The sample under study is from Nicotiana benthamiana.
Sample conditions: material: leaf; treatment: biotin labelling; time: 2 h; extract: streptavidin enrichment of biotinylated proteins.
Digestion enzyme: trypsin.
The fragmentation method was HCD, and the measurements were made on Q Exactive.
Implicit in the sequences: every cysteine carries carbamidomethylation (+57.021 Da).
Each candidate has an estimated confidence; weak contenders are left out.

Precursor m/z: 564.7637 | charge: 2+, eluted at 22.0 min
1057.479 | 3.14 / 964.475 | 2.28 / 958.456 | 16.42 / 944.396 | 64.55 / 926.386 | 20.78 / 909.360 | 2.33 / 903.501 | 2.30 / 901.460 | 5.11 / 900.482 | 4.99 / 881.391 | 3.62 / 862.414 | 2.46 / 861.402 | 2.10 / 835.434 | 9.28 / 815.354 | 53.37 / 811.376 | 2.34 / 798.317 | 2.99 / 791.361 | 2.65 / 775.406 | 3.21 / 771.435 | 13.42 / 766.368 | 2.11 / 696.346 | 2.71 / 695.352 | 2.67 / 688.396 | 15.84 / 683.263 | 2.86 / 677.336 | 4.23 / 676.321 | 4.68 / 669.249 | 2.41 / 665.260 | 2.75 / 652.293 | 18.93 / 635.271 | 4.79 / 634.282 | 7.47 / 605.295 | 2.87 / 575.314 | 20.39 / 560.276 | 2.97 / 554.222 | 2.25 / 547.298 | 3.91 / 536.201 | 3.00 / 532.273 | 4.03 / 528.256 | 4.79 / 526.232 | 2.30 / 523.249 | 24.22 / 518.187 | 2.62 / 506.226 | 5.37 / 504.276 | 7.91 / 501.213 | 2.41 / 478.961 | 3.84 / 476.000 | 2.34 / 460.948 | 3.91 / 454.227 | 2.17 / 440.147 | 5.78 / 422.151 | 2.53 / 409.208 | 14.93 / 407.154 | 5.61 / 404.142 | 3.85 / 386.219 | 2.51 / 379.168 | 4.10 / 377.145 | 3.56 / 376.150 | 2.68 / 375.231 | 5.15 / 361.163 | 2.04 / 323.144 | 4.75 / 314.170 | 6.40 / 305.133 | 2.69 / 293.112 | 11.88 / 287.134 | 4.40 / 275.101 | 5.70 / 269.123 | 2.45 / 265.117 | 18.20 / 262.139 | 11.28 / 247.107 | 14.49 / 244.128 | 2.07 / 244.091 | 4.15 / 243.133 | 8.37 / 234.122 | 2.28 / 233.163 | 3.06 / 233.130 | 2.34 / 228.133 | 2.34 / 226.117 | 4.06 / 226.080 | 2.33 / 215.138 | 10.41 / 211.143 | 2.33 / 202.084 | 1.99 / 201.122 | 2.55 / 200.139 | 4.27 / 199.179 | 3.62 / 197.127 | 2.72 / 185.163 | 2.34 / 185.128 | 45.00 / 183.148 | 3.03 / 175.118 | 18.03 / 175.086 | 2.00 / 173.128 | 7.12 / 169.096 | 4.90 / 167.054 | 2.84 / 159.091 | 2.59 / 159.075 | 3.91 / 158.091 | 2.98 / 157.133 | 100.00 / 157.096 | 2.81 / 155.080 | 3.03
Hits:
  ALEYENFDK 0.99
Elemental formula: C51H73N11O18
Measured neutral mass: 1127.513 Da
Fragment annotation: 262.139: y2, 409.208: y3, 523.249: y4, 652.293: y5, 815.354: y6, 944.396: y7, 1057.479: y8, 185.128: b2, 314.170: b3, 244.128: y2-18, 506.226: y4-17, 634.282: y5-18, 635.271: y5-17, 926.386: y7-18, 157.133: a2, 215.138: int LE-28, 226.080: int EN-18, 243.133: int LE, 244.091: int EN, 377.145: int NFD, 407.154: int YEN, 536.201: int EYEN, 554.222: int YENF
Another precursor seems to contribute: YEM[Oxidation]LAELSR, 2+, precursor 564.27. Ions: 175.118: y1, 293.112: b2, 375.231: y3, 440.147: b3, 504.276: y4, 575.314: y5, 688.396: y6, 835.434: y7, 964.475: y8